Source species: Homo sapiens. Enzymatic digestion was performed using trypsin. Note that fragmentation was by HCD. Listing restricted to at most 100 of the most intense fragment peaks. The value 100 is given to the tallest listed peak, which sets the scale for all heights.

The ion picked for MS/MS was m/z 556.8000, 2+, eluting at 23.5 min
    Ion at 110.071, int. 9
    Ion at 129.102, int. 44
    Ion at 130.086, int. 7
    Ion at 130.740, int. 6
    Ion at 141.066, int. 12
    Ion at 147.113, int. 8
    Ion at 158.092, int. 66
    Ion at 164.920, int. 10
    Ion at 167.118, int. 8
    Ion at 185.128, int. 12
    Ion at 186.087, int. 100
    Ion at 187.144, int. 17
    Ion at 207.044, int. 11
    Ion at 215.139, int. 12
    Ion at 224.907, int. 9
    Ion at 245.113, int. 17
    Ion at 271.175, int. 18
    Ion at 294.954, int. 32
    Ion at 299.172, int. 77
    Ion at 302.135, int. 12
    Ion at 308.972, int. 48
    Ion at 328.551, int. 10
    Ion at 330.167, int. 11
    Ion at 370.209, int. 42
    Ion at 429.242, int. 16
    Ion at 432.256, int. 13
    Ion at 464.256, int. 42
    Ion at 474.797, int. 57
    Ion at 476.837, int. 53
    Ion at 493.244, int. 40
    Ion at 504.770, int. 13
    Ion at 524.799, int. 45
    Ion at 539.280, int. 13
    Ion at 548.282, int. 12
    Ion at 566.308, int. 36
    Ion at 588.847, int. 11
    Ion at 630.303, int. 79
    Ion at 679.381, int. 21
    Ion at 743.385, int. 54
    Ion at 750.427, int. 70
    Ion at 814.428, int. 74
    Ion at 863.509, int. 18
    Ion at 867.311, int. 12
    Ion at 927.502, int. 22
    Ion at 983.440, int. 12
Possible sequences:
* NALALHAQM[Oxidation]K: very strong, 99%
Modified residues: oxidation on M9 | Formula: C47H81N15O14S | Calculated monoisotopic mass: 1111.5808 Da | Bonds covered: 6 of 9 | From protein: KAT8 regulatory NSL complex subunit 2 (KANSL2, Q9H9L4) | Measured neutral mass: 1111.585 Da
Labelled peaks: b_2 (186.09) | y_5 (630.30) | b_3 (299.17) | y_7 (814.43) | y_7-CH4SO (750.43) | a_2 (158.09) | y_6 (743.39) | prec-CH4SO 2+ (524.80) | y_1-H2O (129.10) | y_8 2+ (464.26) | b_4 (370.21) | y_4 (493.24) | y_5-CH4SO (566.31) | y_8 (927.50) | a_3 (271.18) | y_8-CH4SO (863.51) | y_4-CH4SO (429.24) | y_8-CH4SO 2+ (432.26) | prec-NH3 2+ (548.28) | int(AL) (185.13) | imm(H) (110.07) | y_1 (147.11) | y_1-NH3 (130.09)